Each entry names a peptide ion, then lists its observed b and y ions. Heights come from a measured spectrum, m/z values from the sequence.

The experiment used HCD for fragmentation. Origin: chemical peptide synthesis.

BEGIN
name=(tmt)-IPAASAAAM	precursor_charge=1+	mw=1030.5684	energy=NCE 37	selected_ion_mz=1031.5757
150.058;2.0 = y1
221.095;2.0 = y2
343.254;100.0 = b1
440.307;10.0 = b2
511.344;23.0 = b3
582.381;17.0 = b4
669.413;21.0 = b5
689.329;4.0 = y8
740.450;16.0 = b6
811.488;11.0 = b7
882.525;3.0 = b8
END

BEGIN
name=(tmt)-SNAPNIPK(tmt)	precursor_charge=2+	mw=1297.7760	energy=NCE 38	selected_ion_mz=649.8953
317.202;14.0 = b1
376.276;9.0 = y1
431.245;28.0 = b2
473.328;100.0 = y2
502.282;37.0 = b3
586.413;7.0 = y3
599.335;2.0 = b4
700.456;3.0 = y4
713.378;28.0 = b5
797.508;25.0 = y5
826.462;20.0 = b6
868.545;4.0 = y6
982.588;2.0 = y7
END

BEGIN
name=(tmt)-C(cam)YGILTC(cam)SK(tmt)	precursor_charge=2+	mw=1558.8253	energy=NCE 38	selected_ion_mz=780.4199
376.276;100.0 = y1
390.201;54.0 = b1
463.308;20.0 = y2
553.264;18.0 = b2
610.286;50.0 = b3
623.338;26.0 = y3
723.370;57.0 = b4
724.386;54.0 = y4
836.454;24.0 = b5
837.470;42.0 = y5
1007.576;14.0 = y7
END

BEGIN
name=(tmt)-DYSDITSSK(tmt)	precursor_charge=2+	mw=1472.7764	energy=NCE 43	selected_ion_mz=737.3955
345.197;76.0 = b1
376.276;23.0 = y1
463.308;18.0 = y2
508.260;18.0 = b2
550.340;22.0 = y3
595.292;11.0 = b3
651.387;23.0 = y4
710.319;100.0 = b4
764.472;14.0 = y5
823.404;13.0 = b5
879.498;4.0 = y6
924.451;6.0 = b6
966.531;5.0 = y7
1011.483;3.0 = b7
1098.515;1.0 = b8
1129.594;5.0 = y8
END

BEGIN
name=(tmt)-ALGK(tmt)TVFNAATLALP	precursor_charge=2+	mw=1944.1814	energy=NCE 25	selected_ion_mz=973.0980
229.155;1.0 = y2
680.921;2.0 = b9^2
716.440;6.0 = b10^2
766.964;12.0 = b11^2
823.506;20.0 = b12^2
859.024;100.0 = b13^2
915.566;65.0 = b14^2
END

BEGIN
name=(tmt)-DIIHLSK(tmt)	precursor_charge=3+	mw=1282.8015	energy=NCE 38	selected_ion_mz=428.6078
345.197;41.0 = b1
354.716;13.0 = b4^2
357.229;8.0 = y4^2
376.276;22.0 = y1
454.774;1.0 = b6^2
458.281;86.0 = b2
463.308;93.0 = y2
571.365;100.0 = b3
576.392;48.0 = y3
708.424;7.0 = b4
713.451;4.0 = y4
END